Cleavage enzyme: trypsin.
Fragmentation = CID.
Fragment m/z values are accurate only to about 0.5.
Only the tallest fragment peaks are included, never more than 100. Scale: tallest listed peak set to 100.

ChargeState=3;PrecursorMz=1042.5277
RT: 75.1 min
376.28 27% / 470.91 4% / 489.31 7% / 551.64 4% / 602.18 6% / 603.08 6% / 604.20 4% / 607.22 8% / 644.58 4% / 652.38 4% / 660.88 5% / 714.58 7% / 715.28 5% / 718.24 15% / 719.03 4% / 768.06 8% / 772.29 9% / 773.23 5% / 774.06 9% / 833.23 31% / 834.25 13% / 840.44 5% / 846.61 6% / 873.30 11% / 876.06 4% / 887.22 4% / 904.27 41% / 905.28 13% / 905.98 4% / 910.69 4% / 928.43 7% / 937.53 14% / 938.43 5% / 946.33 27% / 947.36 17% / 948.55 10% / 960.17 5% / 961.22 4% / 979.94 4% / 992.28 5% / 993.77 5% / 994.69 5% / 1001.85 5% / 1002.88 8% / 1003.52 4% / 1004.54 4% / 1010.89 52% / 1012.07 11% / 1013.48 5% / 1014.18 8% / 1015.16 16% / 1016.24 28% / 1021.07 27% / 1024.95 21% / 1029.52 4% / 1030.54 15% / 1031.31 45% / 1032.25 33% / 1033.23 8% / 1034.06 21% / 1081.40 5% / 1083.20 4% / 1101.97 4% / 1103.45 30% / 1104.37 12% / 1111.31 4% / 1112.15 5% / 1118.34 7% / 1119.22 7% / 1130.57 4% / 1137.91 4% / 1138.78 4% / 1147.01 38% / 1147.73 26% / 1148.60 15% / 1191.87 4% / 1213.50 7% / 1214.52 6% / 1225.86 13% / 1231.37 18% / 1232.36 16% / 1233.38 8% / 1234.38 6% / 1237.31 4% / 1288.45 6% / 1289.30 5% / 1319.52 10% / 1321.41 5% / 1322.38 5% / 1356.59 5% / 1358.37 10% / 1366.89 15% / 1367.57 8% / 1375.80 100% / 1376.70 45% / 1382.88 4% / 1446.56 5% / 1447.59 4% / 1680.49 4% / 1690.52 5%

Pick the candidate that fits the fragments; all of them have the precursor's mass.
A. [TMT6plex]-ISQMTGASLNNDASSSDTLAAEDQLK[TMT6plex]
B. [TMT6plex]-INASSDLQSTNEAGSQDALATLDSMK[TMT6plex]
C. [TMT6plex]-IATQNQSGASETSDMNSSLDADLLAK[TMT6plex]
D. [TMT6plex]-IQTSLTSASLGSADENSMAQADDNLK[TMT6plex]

Choice D, [TMT6plex]-IQTSLTSASLGSADENSMAQADDNLK[TMT6plex].

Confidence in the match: 0.99
Peak annotations:
- 376.28: y1
- 489.31: y2
- 603.08: y3
- 718.24: y4
- 833.23: y5
- 904.27: y6
- 1103.45: y8
- 1321.41: y10
- 840.44: y13^2+
- 772.29: b5
- 873.30: b6
- 1031.31: b8
- 1231.37: b10
- 1288.45: b11
- 1446.56: b13
- 946.33: b17^2+
- 1111.31: b20^2+
- 1147.01: b21^2+
- 1375.80: b25^2+
- 887.22: y6-NH3
- 1213.50: b10-H2O
- 937.53: b17-H2O^2+
- 1002.88: b18-H2O^2+
- 773.23: b5 13C
- 834.25: y5 13C
- 905.28: y6 13C
- 1104.37: y8 13C
- 1232.36: b10 13C
- 1289.30: b11 13C
- 1447.59: b13 13C